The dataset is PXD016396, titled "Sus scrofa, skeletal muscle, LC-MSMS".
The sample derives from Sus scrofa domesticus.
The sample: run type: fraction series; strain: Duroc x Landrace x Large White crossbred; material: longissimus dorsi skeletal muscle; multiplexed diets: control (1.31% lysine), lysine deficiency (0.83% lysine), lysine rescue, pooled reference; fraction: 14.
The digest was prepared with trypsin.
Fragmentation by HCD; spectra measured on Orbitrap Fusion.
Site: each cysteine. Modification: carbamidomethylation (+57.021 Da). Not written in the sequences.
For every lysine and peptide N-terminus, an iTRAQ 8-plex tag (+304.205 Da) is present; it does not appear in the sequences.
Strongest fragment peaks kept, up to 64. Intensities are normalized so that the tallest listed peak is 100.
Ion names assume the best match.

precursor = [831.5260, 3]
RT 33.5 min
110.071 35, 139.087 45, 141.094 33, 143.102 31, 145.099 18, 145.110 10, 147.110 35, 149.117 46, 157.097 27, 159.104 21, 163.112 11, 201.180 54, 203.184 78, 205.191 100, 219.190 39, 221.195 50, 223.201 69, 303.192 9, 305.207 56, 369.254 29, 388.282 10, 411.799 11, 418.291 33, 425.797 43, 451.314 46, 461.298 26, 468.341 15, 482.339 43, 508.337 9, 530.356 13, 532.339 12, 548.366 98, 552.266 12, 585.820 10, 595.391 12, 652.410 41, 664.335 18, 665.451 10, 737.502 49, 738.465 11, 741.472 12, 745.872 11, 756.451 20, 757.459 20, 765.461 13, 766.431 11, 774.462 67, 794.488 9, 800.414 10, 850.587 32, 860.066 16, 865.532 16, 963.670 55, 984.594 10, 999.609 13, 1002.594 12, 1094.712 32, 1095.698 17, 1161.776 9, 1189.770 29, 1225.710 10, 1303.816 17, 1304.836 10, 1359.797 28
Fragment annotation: [(305.207, "whole tag"), (369.254, "b1++"), (425.797, "b2++"), (451.314, "y1"), (482.339, "b3++"), (530.356, "y2-H2O"), (548.366, "y2"), (595.391, "b5++"), (652.410, "y6++"), (737.502, "b1"), (756.451, "y4-H2O"), (765.461, "y8++"), (774.462, "y4"), (850.587, "b2"), (860.066, "b7++"), (963.670, "b3"), (1161.776, "a5"), (1189.770, "b5"), (1303.816, "y6")]
Proposed peptide: KLLPEPKPEPK
Certainty: very high
PTMs: only the fixed ones
Formula: C88[13C]28H198N26[15N]4O28
Matched intensity: 38%
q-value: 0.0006
Precursor neutral mass: 2491.556 Da